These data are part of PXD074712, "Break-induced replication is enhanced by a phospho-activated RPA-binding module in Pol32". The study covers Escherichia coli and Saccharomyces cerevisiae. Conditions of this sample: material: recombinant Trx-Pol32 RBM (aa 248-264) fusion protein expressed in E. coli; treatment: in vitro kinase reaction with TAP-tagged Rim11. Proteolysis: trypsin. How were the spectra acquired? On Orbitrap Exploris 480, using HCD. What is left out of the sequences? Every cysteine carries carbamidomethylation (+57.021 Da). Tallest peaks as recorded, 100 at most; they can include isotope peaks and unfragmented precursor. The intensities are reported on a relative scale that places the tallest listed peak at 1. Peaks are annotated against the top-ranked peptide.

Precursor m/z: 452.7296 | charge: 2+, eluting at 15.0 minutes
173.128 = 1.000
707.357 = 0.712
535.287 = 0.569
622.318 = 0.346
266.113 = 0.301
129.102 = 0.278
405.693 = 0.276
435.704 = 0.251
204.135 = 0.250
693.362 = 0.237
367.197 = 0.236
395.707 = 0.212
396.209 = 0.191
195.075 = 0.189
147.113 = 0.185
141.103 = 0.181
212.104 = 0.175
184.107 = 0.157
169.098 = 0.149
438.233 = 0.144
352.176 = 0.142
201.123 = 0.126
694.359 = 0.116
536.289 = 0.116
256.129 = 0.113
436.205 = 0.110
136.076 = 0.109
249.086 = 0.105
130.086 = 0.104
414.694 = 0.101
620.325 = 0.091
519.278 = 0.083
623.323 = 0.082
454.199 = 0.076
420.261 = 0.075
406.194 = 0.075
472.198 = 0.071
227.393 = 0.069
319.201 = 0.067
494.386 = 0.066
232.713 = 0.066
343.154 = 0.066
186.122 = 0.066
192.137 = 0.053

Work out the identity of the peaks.
147.113 is y1 | 204.135 is y2 | 367.197 is y3 | 438.233 is y4 | 535.287 is y5 | 622.318 is y6 | 693.362 is y7 | 395.707 is y8++ | 212.104 is b2 | 129.102 is y1-H2O | 130.086 is y1-NH3 | 186.122 is y2-H2O | 195.075 is b2-NH3 | 266.113 is b3-NH3 | 184.107 is a2 | 141.103 is internal PA-CO | 169.098 is internal PA | 256.129 is internal PAS | 136.076 is immonium Y | 396.209 is y8++ isotope | 536.289 is y5 isotope | 623.323 is y6 isotope | 694.359 is y7 isotope

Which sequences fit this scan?
NPASPAYGK (very strong, 99%)